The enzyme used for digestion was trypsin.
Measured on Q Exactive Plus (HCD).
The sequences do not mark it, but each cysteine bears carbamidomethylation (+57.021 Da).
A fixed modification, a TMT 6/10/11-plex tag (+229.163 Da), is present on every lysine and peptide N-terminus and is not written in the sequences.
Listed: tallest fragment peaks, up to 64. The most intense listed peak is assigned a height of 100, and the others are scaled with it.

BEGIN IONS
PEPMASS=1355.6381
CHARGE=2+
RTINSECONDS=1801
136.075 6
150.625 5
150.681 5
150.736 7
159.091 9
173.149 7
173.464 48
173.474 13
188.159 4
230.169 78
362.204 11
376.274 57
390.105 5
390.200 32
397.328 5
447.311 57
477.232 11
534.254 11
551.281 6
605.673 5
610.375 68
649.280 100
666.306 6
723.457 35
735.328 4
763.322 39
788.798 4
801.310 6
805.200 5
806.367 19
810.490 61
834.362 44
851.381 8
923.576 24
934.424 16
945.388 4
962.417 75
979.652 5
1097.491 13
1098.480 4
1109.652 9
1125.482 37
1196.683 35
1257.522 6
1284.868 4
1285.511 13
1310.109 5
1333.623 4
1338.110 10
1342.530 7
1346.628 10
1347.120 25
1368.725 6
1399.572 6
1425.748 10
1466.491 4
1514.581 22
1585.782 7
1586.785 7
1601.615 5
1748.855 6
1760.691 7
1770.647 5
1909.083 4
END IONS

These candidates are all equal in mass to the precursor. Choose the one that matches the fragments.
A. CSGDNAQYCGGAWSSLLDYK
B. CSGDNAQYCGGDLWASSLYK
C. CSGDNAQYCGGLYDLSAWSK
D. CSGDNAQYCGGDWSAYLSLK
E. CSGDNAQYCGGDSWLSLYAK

E, i.e. CSGDNAQYCGGDSWLSLYAK. Number of matched b and y ions: 16 for A, 18 for B, 16 for C, 19 for D and 24 for E.

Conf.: secure
Assigned peaks: Y immonium 136.075, W immonium 159.091, tag ion 230.169, a1 362.204, y1 376.274, internal-CGGD 390.105, b1 390.200, y2 447.311, b2 477.232, b3 534.254, y3 610.375, b4 649.280, y4 723.457, a5 735.328, b5 763.322, a6 806.367, y5 810.490, b6 834.362, y6 923.576, a7 934.424, b7-NH3 945.388, b7 962.417, a8 1097.491, y7 1109.652, b8 1125.482, y8 1196.683, a9 1257.522, b9 1285.511, b10 1342.530, parent-H2O++ 1346.628, parent-NH3++ 1347.120, y10 1368.725, y11 1425.748, b12 1514.581, y12 1585.782, y12 iso1 1586.785, b13 1601.615, y13 1748.855